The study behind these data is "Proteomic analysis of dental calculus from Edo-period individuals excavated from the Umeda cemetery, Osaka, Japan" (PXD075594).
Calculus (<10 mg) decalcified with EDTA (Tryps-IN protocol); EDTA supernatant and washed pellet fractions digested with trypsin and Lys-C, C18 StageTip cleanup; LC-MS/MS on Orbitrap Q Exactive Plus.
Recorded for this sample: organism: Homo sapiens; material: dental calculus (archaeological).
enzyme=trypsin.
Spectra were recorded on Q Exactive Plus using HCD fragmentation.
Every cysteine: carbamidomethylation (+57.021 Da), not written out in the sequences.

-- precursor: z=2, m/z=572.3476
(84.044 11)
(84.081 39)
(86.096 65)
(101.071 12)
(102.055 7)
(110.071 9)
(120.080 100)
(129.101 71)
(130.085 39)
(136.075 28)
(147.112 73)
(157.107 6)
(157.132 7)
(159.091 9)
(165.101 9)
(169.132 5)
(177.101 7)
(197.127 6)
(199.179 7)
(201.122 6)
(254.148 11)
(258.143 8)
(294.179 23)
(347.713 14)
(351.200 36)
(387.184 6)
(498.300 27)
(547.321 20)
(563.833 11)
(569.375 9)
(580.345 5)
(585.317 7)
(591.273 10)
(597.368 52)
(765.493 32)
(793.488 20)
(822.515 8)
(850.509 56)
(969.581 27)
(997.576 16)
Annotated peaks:
y1: 147.112
y2: 294.179
y3: 351.200
y5: 547.321
b4: 498.300
b5: 597.368
b6^2+: 347.713
b7: 793.488
b8: 850.509
b9: 997.576
y1-H2O: 129.101
y1-NH3: 130.085
b5-NH3: 580.345
a5: 569.375
a7: 765.493
a8: 822.515
a9: 969.581
parent-NH3^2+: 563.833
internal-VP-CO: 169.132
internal-VP: 197.127
internal-PVG: 254.148
immonium E-H2O: 84.044
immonium K-NH3: 84.081
immonium L/I: 86.096
immonium E: 102.055
immonium F: 120.080
First choice: RLVEVPVGFK (99%)
Chemical formula: C54H90N14O13; Intensity explained: 86%; Measured neutral mass: 1142.681 Da; Residues the ladder does not order: R1-E4